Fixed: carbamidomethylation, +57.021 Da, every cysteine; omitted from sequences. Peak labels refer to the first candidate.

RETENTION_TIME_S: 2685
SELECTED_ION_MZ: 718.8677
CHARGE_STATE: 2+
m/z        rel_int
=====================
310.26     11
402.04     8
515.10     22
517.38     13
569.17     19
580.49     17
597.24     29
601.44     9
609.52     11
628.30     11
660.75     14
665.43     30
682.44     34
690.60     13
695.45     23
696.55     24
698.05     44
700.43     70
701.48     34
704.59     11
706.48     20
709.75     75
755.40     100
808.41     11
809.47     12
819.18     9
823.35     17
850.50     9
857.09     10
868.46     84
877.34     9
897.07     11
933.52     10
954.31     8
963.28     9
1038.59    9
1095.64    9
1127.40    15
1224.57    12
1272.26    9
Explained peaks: 310.26: y2, 597.24: y5, 698.05: y6, 755.40: y7, 868.46: y8, 1095.64: y10, 1224.57: y11, 569.17: b5, 682.44: b6, 1127.40: b11, 665.43: b6-NH3, 823.35: b8-NH3, 709.75: p-H2O^2+
Rank 1: VLENLLGTGDDYK
Chance of being right: 0.99
Chemical formula: C63H101N15O23; Calculated monoisotopic mass: 1435.7195 Da; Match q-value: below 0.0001; Measured neutral mass: 1435.721 Da; Stretches of unproven order: V1-L2, N4-L5, G9-D11, Y12-K13

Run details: Species: Verticillium longisporum. Experimental condition: strain: Vl43; material: culture supernatant (exoproteome); medium: simulated xylem medium; time: 4 days in test medium after 4 days pre-culture. The peptides result from digestion with trypsin. These are CID spectra acquired on LTQ Orbitrap Velos. Low-resolution MS/MS; allow 0.5 m/z on fragment masses.